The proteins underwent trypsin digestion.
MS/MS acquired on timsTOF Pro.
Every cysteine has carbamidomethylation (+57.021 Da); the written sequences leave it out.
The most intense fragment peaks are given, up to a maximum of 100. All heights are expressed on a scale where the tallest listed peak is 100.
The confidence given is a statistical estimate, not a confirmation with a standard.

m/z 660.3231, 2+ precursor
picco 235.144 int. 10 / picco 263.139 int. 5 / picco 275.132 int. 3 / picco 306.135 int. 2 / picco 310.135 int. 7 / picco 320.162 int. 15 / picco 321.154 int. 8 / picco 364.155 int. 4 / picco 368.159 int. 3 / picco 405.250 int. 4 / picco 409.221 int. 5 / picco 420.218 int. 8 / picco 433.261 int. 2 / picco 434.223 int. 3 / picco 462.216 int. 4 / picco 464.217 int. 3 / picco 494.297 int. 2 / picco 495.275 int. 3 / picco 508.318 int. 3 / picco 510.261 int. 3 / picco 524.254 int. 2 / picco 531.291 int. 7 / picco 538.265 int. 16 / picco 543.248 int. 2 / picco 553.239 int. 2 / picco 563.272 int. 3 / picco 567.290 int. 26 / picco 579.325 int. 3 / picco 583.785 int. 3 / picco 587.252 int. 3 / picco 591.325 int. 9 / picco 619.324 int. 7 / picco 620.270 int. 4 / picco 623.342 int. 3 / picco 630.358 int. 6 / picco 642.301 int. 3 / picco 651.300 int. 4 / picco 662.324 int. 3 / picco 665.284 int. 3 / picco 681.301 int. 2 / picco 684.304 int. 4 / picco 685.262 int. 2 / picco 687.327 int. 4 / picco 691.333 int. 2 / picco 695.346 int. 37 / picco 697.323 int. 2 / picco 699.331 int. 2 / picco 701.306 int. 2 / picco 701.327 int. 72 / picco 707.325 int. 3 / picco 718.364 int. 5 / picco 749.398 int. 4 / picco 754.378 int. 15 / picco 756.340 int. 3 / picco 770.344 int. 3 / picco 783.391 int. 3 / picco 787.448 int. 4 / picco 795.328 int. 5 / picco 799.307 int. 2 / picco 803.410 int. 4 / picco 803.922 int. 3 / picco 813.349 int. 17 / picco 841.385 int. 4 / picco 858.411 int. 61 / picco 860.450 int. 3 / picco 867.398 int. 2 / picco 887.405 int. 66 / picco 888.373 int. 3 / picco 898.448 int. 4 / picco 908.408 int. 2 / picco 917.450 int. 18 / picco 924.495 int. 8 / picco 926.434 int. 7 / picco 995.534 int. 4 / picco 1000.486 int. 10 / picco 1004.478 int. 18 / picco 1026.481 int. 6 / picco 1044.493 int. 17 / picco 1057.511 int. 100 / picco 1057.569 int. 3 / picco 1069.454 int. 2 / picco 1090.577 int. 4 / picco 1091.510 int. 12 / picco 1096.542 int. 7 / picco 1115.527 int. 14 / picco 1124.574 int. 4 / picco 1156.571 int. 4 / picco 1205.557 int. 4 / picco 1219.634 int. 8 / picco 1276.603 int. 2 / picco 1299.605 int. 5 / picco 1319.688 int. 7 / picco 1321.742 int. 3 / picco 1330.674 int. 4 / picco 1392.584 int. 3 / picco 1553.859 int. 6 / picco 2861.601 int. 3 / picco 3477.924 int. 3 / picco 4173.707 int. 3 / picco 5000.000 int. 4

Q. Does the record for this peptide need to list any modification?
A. No, none to report.

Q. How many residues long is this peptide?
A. Residue count: 10.

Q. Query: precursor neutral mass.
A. With 1.00728 as the proton mass, (m/z − 1.00728) × 2 = 1318.632 Da.

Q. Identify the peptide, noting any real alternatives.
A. YVGLWYEAYR (confident, 99%)

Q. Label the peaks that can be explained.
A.
235.144: a_2
263.139: b_2
320.162: b_3
321.154: y_2-NH3
409.221: y_3
538.265: y_4
591.325: a_5
619.324: b_5
684.304: y_5-NH3
701.327: y_5
887.405: y_6
1000.486: y_7
1057.511: y_8
1156.571: y_9

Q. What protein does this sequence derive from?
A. Apolipoprotein D (EDS130_LOCUS24075, A0A815U958, Adineta ricciae), residues 36 to 45; number of other genes with the same peptide: 4.

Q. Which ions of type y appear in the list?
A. y3, y4, y5, y6, y7, y8 and y9.